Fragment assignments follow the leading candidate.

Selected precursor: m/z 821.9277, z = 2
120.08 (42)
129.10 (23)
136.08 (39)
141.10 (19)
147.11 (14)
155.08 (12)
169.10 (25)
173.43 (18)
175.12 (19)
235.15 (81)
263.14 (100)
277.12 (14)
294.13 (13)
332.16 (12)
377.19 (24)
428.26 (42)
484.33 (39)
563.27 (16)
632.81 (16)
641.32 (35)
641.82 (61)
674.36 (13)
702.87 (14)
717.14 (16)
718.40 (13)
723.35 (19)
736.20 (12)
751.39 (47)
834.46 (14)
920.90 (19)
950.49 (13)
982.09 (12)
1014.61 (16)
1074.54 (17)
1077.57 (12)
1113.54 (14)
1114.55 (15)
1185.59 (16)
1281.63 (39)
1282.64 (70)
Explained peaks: 147.11 y1; 723.35 y6; 950.49 y8; 1113.54 y9; 1281.63 y11; 641.32 y11²⁺; 263.14 b2; 129.10 y1-H2O; 632.81 y11-NH3²⁺; 235.15 a2; 332.16 int PAY; 120.08 imm(F); 136.08 imm(Y); 1114.55 y9 isotope
Candidate: VYVPAYNLNSNNFK [90%]
Formula: C76H111N19O22 | Precursor mass error: +15.7 ppm | Cleavages seen: 6 of 13 | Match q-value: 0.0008 | Precursor neutral mass: 1641.841 Da | Stretches of unproven order: V1-Y2, P4-A5, N7-L8, N9-F13

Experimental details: Protease used: trypsin. Fragmentation: HCD; instrument: Orbitrap Fusion.